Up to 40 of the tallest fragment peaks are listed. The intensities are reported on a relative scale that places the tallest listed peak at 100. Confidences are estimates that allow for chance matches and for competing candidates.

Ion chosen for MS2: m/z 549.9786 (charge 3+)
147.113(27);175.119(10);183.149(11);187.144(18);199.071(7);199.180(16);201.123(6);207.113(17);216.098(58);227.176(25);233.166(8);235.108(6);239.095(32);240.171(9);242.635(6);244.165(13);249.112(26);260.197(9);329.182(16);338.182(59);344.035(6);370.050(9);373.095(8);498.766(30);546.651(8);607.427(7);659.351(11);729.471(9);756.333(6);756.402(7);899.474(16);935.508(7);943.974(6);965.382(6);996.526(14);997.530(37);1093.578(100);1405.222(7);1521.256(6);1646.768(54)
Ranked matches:
- SQLILPPPIHVDYR	0.99
Formula: C77H122N20O20; Precursor mass error: -0.3 ppm; Cleavages seen: 7 of 13; Protein: General transcription factor IIH subunit 3 (Gtf2h3, Q8VD76); Location: 240-253; Taxon: Mus musculus; Observed mass: 1646.914 Da
Annotated peaks: 1093.578 [y(9)], 338.182 [y(2)], 216.098 [b(2)], 498.766 [y(8)^2], 227.176 [int(LI)], 899.474 [y(7)], 329.182 [b(3)], 199.180 [int(LI-CO)], 996.526 [y(8)], 659.351 [int(PPIHVD)], 175.119 [y(1)], 199.071 [b(2)-NH3]

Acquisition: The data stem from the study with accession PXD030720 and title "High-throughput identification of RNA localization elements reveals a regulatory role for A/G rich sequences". This one is from Mus musculus. Sample conditions: material: RNA pull-down eluate from differentiated neuronal cell lysate; extract: desthiobiotinylated RNA affinity purification. The digesting enzyme was trypsin. Instrument for these spectra: Q Exactive HF. Charge deconvolution was applied to those fragments whose charge was readable.